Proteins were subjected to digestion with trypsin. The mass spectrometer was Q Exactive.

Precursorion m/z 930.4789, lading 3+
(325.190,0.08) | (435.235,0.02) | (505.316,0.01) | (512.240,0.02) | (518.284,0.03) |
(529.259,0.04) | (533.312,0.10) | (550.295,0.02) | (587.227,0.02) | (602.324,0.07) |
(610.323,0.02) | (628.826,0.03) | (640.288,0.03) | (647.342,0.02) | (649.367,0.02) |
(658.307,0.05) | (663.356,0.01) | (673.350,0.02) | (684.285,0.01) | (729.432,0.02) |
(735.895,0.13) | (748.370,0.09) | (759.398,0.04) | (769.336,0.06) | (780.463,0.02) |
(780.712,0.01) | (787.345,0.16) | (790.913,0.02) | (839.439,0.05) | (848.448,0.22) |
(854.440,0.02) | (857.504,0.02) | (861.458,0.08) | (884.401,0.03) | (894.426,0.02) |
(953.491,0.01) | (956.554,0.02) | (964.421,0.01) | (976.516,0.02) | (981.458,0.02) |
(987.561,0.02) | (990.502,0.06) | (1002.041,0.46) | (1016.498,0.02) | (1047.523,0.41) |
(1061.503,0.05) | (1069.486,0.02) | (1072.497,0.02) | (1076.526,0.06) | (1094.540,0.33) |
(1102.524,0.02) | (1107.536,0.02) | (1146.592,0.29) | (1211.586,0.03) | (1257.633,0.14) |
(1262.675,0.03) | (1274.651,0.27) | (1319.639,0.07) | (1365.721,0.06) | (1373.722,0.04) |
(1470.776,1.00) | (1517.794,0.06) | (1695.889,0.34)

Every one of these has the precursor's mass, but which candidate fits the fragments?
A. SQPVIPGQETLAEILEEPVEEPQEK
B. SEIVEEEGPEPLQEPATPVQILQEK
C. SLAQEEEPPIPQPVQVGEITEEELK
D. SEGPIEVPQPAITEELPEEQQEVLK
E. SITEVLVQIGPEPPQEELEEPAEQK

C

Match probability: 0.99
Labelled peaks: 325.190 = internal QPV, 512.240 = b5-NH3, 518.284 = y4, 529.259 = b5, 533.312 = internal PPIPQ, 610.323 = internal PVQVGE, 628.826 = y11-H2O^2, 640.288 = b6-H2O, 649.367 = internal PQPVQV, 658.307 = b6, 735.895 = y13^2, 748.370 = y6, 769.336 = b7-H2O, 787.345 = b7, 790.913 = y14-H2O^2, 839.439 = y15-H2O^2, 848.448 = y15^2, 861.458 = y7, 884.401 = b8, 964.421 = b9-NH3, 981.458 = b9, 990.502 = y8, 1002.041 = y18^2, 1047.523 = y9, 1076.526 = b10-H2O, 1094.540 = b10, 1146.592 = y10, 1257.633 = y11-NH3, 1274.651 = y11, 1319.639 = b12, 1373.722 = y12, 1470.776 = y13, 1695.889 = y15